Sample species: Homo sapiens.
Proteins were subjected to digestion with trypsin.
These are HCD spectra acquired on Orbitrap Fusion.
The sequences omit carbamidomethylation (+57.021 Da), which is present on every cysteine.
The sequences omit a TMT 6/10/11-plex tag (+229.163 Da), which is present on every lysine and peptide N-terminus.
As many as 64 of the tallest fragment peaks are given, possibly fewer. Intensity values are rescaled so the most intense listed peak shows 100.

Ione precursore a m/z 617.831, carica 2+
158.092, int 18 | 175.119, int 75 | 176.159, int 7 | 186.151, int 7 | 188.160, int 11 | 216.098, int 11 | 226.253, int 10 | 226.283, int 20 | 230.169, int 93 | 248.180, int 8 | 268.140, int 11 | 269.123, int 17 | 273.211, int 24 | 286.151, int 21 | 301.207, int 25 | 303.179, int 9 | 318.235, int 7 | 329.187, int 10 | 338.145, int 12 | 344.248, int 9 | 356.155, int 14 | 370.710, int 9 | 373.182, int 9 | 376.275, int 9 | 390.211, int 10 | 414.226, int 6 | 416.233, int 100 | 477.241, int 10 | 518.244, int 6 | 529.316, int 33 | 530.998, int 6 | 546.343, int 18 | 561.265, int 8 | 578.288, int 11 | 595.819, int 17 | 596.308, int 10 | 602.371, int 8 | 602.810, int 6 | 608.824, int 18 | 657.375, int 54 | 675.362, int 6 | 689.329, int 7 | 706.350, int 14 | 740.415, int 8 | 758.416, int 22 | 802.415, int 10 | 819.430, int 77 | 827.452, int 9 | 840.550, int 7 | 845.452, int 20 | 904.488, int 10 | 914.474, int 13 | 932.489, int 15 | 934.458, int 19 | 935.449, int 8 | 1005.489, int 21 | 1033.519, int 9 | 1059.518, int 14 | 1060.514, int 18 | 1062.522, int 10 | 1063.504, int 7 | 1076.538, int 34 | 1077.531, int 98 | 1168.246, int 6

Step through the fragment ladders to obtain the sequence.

The neutral mass is 1233.647 Da for the 2+ precursor at m/z 617.831.

y ladder, starting at 19.018 for water plus a proton, read from the C-terminus:
y1 175.119: +156.101 = R
y2 303.179: +128.060 = Q
y3 390.211: +87.032 = S
y4 477.241: +87.030 = S
y5 578.288: +101.047 = T
y6 706.350: +128.062 = Q
y7 819.430: +113.080 = L/I
y8 934.458: +115.028 = D
Going from the last y ion to the whole peptide (MH+): 300.20 = A with the terminal +229.16

In the b series, reading runs from the N-terminus and begins at a proton (1.007):
b1 301.207: +300.200 = A with the terminal +229.16
b2 416.233: +115.026 = D
b3 529.316: +113.083 = L/I
b4 657.375: +128.059 = Q
b5 758.416: +101.041 = T
b6 845.452: +87.036 = S
b7 932.489: +87.037 = S
The gap from the last b ion to the whole peptide (MH+, less water) is 284.16, which corresponds to maybe Q + R; order not shown

The spectrum is assigned to ADLQTSSQR, calculated mass 1233.652 Da. The mass differences alone cannot distinguish L from I.

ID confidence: 99%
Identified fragments:
| m/z | ion |
|---|---|
| 158.092 | y(1)-NH3 |
| 175.119 | y(1) |
| 216.098 | int(SQ) |
| 230.169 | tag ion |
| 273.211 | a(1) |
| 286.151 | y(2)-NH3 |
| 301.207 | b(1) |
| 303.179 | y(2) |
| 373.182 | y(3)-NH3 |
| 390.211 | y(3) |
| 416.233 | b(2) |
| 477.241 | y(4) |
| 529.316 | b(3) |
| 561.265 | y(5)-NH3 |
| 578.288 | y(5) |
| 608.824 | parent-H2O(2+) |
| 657.375 | b(4) |
| 706.350 | y(6) |
| 740.415 | b(5)-H2O |
| 758.416 | b(5) |
| 819.430 | y(7) |
| 827.452 | b(6)-H2O |
| 845.452 | b(6) |
| 904.488 | a(7) |
| 914.474 | b(7)-H2O |
| 932.489 | b(7) |
| 934.458 | y(8) |